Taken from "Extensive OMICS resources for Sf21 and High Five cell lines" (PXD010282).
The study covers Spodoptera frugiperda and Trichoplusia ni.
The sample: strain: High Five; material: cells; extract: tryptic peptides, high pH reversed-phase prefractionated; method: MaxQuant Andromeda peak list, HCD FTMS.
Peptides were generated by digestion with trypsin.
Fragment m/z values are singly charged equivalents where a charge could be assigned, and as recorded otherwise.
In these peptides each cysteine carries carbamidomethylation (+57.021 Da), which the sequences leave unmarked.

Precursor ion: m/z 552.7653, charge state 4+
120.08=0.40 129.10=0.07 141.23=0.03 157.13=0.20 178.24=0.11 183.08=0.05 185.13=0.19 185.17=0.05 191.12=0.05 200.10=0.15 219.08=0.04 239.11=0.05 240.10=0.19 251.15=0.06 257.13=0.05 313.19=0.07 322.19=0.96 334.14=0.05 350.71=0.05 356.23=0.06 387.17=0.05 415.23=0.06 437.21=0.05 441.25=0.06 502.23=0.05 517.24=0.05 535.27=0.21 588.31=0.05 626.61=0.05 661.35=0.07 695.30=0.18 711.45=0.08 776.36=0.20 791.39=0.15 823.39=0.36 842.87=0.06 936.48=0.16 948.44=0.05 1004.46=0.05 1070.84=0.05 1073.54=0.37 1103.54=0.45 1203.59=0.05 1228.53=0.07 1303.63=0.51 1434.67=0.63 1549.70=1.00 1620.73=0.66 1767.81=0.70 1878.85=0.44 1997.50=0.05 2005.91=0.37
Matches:
  IAQQFADMTEHLKEEDFR, almost certain
Formula: C96H146N26O32S
Intensity explained: 76%
Backbone bonds with an ion: 13 of 17
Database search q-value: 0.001
From protein: RNA-binding protein 7 (LOC113497765, A0A7E5VY63)
Position in protein: 109-126
Measured neutral mass: 2207.032 Da
Specificity: one end was not made by the enzyme
Peak identities: 322.19 is y2 | 437.21 is y3 | 695.30 is y5 | 823.39 is y6 | 936.48 is y7 | 1073.54 is y8 | 1303.63 is y10 | 1434.67 is y11 | 1549.70 is y12 | 517.24 is y12^3 | 1620.73 is y13 | 1767.81 is y14 | 948.44 is y15^2 | 185.13 is b2 | 313.19 is b3 | 441.25 is b4 | 588.31 is b5 | 1878.85 is y15-NH3 | 2005.91 is y16-H2O | 157.13 is a2 | 200.10 is AQ internal | 251.15 is HL internal | 257.13 is QQ internal | 334.14 is FAD internal | 120.08 is imm F